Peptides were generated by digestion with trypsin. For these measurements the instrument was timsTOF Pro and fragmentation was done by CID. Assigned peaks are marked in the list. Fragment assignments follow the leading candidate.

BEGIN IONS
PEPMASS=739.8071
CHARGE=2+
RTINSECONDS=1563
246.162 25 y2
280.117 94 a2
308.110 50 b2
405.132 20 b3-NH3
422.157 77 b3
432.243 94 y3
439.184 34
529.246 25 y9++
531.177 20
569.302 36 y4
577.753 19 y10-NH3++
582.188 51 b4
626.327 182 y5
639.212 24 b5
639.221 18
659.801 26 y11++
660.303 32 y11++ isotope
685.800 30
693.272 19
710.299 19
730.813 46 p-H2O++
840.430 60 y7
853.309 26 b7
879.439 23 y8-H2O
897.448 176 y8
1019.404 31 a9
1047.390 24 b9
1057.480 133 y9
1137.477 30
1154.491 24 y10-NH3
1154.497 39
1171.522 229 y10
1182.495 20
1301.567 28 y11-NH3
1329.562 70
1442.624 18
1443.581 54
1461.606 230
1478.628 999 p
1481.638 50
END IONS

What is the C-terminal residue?
Arginine (R).

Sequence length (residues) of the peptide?
12 amino acid residues.

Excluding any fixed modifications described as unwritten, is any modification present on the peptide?
Yes. To be listed: carbamidomethylation on C1 and carbamidomethylation on C4.

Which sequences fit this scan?
1. C[Carbamidomethyl]FNC[Carbamidomethyl]GVDGHWAR (99%)

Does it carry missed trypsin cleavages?
None were missed.

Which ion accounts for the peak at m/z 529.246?
It is y9++ at m/z 529.246: the last 9 residues (CGVDGHWAR), charge 2+.

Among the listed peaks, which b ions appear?
b2, b3, b4, b5, b7 and b9.